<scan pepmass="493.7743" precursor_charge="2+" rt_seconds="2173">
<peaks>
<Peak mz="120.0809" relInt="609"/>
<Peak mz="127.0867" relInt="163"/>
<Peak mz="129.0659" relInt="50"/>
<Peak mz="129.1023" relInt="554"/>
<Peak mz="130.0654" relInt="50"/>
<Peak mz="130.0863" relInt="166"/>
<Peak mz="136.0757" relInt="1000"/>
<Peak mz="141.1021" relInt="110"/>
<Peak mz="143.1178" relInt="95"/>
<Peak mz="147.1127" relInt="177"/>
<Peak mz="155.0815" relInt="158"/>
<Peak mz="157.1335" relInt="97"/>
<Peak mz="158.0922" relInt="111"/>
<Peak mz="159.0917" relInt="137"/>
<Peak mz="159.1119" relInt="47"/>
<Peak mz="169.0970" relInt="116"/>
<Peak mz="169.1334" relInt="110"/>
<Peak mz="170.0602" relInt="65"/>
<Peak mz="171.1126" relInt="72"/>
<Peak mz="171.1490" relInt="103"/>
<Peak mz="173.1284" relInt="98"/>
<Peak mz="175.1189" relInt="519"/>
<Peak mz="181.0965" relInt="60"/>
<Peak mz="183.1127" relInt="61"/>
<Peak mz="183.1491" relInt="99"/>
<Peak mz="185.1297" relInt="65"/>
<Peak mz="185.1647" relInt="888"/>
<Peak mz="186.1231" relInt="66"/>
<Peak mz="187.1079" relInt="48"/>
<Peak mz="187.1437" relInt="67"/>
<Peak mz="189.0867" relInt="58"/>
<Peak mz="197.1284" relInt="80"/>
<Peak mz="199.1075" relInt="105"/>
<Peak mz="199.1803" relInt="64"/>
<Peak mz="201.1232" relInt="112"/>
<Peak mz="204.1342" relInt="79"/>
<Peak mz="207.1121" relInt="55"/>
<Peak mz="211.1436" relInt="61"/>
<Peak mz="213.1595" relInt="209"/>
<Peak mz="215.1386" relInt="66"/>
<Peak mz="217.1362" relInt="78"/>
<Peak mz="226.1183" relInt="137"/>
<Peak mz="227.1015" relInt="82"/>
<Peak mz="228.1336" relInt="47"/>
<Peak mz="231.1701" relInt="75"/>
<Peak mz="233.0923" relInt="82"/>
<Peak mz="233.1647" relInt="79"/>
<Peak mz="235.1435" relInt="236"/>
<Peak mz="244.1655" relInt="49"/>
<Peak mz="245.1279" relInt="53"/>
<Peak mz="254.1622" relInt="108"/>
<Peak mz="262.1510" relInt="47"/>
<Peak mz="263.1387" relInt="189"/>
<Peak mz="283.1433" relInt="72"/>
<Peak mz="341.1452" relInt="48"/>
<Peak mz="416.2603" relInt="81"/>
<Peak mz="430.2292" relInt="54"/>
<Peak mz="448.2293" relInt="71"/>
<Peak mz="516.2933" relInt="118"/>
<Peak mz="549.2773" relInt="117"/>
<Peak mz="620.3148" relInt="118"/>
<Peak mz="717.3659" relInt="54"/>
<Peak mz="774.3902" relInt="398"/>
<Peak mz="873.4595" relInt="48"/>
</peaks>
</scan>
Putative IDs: {"IVGPATWSR": "confident"}
Modifications: none
Calculated monoisotopic mass: 985.5345 Da
Mass error: -0.5 ppm
Explained intensity: 31%
Measured neutral mass: 985.534 Da
Specificity: one end was not made by the enzyme
Fragment annotation:
- a2+, 185.1647
- y1+, 175.1189
- y7+, 774.3902
- b2+, 213.1595
- imm W, 159.0917
- GPA internal, 226.1183
- y5+, 620.3148
- y4+, 549.2773
- y1-NH3+, 158.0922
- y3+, 448.2293
- y6+, 717.3659
- y8+, 873.4595
- y2+, 262.1510

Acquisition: Long-term metaproteomics, resolved with metagenomes, was combined with ex situ kinetic tests to study the ecophysiology of a nitrous oxide (N2O)-emitting wastewater treatment plant community across seasons. The aim was to find the environmental and operational triggers of nitrification imbalance that lead to N2O emissions. Runs are activated sludge biomass samples collected over time. The sample: organism: wastewater treatment plant microbial community; extract: total protein, tryptic peptides. Proteins were cut into peptides with trypsin. Instrument: Q Exactive Plus; fragmentation: HCD.